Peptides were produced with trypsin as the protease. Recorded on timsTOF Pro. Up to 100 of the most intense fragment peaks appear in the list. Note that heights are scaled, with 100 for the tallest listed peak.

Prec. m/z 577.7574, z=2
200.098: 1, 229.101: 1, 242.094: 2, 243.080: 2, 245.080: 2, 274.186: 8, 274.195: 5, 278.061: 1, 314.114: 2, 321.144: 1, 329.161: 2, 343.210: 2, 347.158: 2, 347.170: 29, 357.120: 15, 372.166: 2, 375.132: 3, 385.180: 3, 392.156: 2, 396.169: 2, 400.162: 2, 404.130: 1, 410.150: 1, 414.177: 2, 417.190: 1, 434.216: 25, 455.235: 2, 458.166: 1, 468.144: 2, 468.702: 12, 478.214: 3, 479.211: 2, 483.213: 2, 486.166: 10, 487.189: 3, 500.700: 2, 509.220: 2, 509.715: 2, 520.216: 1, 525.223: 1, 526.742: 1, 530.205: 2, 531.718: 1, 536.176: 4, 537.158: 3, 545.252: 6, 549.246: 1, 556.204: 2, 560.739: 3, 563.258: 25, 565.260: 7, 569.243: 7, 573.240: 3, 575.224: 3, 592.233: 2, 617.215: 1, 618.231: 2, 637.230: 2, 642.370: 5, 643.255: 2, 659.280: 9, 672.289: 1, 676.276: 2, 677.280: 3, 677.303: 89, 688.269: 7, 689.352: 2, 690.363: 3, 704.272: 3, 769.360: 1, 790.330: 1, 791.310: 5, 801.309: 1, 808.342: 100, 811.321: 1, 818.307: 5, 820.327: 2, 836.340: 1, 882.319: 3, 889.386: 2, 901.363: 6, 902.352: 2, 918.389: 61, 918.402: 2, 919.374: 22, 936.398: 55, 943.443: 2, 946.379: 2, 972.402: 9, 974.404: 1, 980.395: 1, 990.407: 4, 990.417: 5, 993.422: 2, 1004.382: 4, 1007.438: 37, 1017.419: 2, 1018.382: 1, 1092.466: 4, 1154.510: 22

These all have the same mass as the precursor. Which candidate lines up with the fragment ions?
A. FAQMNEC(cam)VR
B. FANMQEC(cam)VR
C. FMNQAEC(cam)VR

Chosen: A (FAQMNEC(cam)VR). Matched b and y ion counts: 11 for A, 7 for B and 5 for C.

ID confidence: confident, 99%
Marked peaks:
- 274.186: y2
- 434.216: y3
- 563.258: y4
- 677.303: y5
- 808.342: y6
- 936.398: y7
- 468.702: y7^2+
- 1007.438: y8
- 347.170: b3
- 478.214: b4
- 980.395: b8
- 417.190: y3-NH3
- 545.252: y4-H2O
- 790.330: y6-H2O
- 791.310: y6-NH3
- 918.389: y7-H2O
- 919.374: y7-NH3
- 990.417: y8-NH3
- 329.161: b3-H2O
- 575.224: b5-NH3
- 704.272: b6-NH3
- 569.243: precursor-NH3^2+
- 1154.510: precursor
- 357.120: int MNE-H2O
- 375.132: int MNE